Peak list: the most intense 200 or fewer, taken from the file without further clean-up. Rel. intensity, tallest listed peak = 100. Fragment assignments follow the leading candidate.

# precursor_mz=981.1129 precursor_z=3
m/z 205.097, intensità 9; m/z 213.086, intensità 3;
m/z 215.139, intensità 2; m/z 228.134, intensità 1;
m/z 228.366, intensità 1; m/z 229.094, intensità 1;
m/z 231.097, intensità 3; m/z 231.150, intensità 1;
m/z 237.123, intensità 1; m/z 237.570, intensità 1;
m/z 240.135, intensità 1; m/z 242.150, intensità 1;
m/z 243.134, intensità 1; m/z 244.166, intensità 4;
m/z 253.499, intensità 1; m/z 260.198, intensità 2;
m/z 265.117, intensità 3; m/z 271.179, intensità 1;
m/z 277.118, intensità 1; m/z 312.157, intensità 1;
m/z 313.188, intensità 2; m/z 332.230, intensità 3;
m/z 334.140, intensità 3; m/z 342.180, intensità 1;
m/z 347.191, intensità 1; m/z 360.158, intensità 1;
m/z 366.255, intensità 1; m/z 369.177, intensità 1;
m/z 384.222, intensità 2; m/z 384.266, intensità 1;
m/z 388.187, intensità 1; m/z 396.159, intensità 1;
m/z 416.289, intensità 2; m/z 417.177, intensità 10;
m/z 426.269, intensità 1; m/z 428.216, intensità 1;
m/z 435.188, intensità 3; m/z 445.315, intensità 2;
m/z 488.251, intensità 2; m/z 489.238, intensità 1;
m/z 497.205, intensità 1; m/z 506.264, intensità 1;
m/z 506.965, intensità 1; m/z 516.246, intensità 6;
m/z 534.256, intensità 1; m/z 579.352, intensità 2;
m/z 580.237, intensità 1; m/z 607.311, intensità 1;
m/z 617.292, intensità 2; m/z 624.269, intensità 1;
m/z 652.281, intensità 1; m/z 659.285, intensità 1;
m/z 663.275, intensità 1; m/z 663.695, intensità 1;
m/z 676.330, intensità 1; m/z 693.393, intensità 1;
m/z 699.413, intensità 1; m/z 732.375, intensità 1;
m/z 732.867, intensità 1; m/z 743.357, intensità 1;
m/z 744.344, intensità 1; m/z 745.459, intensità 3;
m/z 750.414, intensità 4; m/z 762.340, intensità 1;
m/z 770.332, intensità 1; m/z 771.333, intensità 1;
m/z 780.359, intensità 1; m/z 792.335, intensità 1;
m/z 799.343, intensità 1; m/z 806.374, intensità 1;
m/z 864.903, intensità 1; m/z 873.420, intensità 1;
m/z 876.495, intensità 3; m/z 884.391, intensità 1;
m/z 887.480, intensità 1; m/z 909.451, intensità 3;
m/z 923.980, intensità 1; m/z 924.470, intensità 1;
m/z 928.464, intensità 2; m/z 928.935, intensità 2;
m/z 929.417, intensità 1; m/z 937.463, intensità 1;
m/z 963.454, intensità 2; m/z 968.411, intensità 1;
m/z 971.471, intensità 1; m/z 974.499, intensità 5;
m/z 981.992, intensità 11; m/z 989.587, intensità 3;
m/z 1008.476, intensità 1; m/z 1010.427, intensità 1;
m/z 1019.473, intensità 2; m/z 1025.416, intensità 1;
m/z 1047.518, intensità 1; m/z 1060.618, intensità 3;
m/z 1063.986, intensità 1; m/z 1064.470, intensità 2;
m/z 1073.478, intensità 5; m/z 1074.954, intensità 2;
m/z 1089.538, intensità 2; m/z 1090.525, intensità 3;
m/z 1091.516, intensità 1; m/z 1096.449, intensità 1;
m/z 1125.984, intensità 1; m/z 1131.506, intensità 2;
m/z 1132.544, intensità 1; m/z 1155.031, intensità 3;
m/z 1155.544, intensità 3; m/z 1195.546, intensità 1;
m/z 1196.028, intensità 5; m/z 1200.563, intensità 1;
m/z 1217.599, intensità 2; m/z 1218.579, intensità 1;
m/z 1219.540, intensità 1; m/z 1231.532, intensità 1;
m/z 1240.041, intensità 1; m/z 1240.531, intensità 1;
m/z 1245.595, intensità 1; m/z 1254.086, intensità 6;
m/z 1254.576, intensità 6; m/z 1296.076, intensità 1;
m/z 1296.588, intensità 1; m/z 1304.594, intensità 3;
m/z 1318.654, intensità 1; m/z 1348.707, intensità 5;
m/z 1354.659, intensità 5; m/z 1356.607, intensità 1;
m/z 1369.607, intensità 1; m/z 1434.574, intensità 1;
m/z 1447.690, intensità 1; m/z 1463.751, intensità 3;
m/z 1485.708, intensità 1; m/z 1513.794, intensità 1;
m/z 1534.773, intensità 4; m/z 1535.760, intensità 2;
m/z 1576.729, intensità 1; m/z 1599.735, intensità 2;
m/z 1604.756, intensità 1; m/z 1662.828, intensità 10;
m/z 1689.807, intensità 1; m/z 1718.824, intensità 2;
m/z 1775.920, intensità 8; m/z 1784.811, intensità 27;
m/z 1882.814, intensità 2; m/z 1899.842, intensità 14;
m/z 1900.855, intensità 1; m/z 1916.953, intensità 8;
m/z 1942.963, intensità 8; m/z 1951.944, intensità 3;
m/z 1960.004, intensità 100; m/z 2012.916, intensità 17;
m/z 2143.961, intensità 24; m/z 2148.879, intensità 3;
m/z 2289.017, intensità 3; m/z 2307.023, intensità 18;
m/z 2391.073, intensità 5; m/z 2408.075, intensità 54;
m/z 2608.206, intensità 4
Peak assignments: y2 +LK 260.198 | y4 +GV 416.289 | y5 +Y 579.352 | y6 +N 693.393 | y7 +G 750.414 | y8 +H 887.480 | y9 +S 974.499 | y10 +D 1089.538 | y11 +Q 1217.599 | y12 +H 1354.659 | y13 +M 1485.708 | y13++ 743.357 | y14 +N 1599.735 | y16 +GQ 1784.811 | y17 +D 1899.842 | y18 +I 2012.916 | y19 +M 2143.961 | y20 +Y 2307.023 | y21 +T 2408.075 | y22++ +V 1254.086 | y23 +T 2608.206 | y23++ 1304.594 | b2 +GF 205.097 | b3 +E 334.140 | b4 +T 435.188 | b5 +V 534.256 | b8 +TYM 929.417 | b19++ 1096.449 | y11-NH3 1200.563 | y16-NH3++ 884.391 | y17-NH3 1882.814 | y19-NH3++ 1063.986 | y20-H2O 2289.017 | y21-NH3 2391.073 | y21-H2O++ 1195.546 | y21-NH3++ 1196.028 | y23-NH3++ 1296.076 | b4-H2O 417.177 | b5-H2O 516.246 | b6-H2O 617.292 | b7-H2O 780.359 | a5 506.264 | ET-H2O internal 213.086 | ET internal 231.097 | TY-CO internal 237.123 | TY internal 265.117 | FE internal 277.118 | MID internal 360.158 | TYM internal 396.159 | y23-NH3++ iso1 1296.588 | y17 iso1 1900.855
Ranked matches: {"GFETVTYMIDGQNMHQDSHGNYGVLK": "very high"}
Mods: none; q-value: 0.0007; Source protein: Pirin (NEMVEDRAFT_v1g171009, A7SIR9); Organism: Nematostella vectensis; Neutral mass: 2940.317 Da

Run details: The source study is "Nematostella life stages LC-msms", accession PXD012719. Sample organism: Nematostella vectensis. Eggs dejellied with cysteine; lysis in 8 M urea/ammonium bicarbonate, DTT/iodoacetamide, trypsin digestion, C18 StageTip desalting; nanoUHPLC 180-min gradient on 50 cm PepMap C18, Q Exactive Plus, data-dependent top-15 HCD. Proteolysis: trypsin. The peak lists were processed by MaxQuant, which moves fragments of known charge to their 1+ m/z.